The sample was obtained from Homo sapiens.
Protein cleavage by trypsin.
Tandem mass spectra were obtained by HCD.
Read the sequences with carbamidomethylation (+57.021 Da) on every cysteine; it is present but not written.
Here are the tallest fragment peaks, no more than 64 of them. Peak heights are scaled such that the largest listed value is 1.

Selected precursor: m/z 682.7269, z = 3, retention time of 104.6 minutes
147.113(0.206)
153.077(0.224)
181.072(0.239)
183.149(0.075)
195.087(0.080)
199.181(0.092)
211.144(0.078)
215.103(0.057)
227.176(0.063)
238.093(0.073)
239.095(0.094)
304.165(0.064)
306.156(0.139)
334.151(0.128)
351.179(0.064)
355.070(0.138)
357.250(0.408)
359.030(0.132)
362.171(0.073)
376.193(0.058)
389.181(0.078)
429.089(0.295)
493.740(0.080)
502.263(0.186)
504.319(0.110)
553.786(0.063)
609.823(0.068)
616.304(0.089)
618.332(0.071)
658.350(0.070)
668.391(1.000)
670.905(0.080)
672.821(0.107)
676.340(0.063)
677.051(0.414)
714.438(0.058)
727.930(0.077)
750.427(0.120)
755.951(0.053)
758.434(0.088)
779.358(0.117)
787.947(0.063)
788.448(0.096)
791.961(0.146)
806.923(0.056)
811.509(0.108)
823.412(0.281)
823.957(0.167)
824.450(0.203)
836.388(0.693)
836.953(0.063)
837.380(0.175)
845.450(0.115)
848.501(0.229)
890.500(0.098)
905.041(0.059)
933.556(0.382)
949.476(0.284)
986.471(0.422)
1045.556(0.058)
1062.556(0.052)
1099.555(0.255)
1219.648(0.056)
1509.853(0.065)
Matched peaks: y1 at 147.113; y3 at 357.250; y4 at 504.319; y7 at 811.509; y11 2+ at 670.905; y12 2+ at 727.930; y13 2+ at 791.961; y14 2+ at 848.501; y15 2+ at 905.041; y16 2+ at 933.556; b1 at 181.072; b2 at 238.093; b3 at 351.179; b10 2+ at 618.332; b10-NH3 2+ at 609.823; b11-NH3 2+ at 658.350; b14-NH3 2+ at 836.953; a1 at 153.077; precursor-NH3 3+ at 677.051
Potential peptides: {"(+43.01)-HGLLQNPYRIPPLFPIK": "confident"}
Molecular formula: C98H152N26O22; Cleavages seen: 10 of 16; Protein match: Breast cancer type 1 susceptibility protein (BRCA1, P38398); Residues: 971-987; Residues whose order the peaks leave open: P7-I10, P11-L13, P15-I16
Likely interfering peptide: ARVDSFFYILGYNPETR (3+, m/z 683.35): y4 at 502.263; y5 at 616.304; b6 at 676.340; b7 at 823.412; y7 at 836.388; y8 at 949.476; b8 at 986.471; y9 at 1062.556; b9 at 1099.555